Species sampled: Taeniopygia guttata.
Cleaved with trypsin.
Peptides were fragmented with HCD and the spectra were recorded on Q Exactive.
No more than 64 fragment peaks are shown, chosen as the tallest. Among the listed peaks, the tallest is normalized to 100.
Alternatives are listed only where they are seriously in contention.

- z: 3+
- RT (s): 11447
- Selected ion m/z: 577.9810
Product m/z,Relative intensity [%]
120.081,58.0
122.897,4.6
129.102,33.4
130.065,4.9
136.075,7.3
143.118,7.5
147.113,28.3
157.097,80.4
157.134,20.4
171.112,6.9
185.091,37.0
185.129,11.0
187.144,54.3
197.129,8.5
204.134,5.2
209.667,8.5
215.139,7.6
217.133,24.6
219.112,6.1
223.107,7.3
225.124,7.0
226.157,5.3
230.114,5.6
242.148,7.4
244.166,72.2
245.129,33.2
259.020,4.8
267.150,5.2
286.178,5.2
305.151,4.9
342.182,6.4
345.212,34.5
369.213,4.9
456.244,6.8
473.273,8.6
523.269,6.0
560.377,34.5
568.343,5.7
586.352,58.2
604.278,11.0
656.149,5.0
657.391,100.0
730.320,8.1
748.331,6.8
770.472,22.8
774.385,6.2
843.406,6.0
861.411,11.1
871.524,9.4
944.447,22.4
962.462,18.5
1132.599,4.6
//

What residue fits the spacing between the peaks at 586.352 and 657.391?
For a gap of 71.039, the match is alanine (A), with residue mass 71.037.

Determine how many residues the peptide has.
Number of residues: 16.

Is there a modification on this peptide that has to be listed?
Modifications to report: none.

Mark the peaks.
120.081 imm(F); 129.102 y1-H2O; 143.118 internal GL-CO; 147.113 y1; 157.097 a2; 157.134 internal LA-CO; 171.112 internal GL; 185.091 b2; 185.129 internal LA; 187.144 internal LT-CO; 197.129 internal LT-H2O; 215.139 internal LT; 217.133 internal PF-CO; 226.157 y2-H2O; 230.114 internal QT; 242.148 internal LQ; 244.166 y2; 245.129 internal PF; 286.178 internal TLA; 342.182 internal PPF; 345.212 y3; 456.244 y4-NH3; 473.273 y4; 568.343 y5-H2O; 586.352 y5; 604.278 internal PPFFD; 657.391 y6; 730.320 b7-H2O; 748.331 b7; 770.472 y7; 843.406 b8-H2O; 861.411 b8; 871.524 y8; 944.447 b9-H2O; 962.462 b9

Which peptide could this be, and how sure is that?
SPPFFDGLTLALQTPK
Certainty: confident

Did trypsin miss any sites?
No, none.

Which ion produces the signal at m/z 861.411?
For m/z 861.411, the assignment is b8: the first 8 residues (SPPFFDGL), charge 1+.

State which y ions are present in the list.
y1, y2, y3, y4, y5, y6, y7 and y8.

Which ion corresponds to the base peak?
The ion y6 gives the peak at m/z 657.391; it corresponds to the last 6 residues (ALQTPK), charge 1+.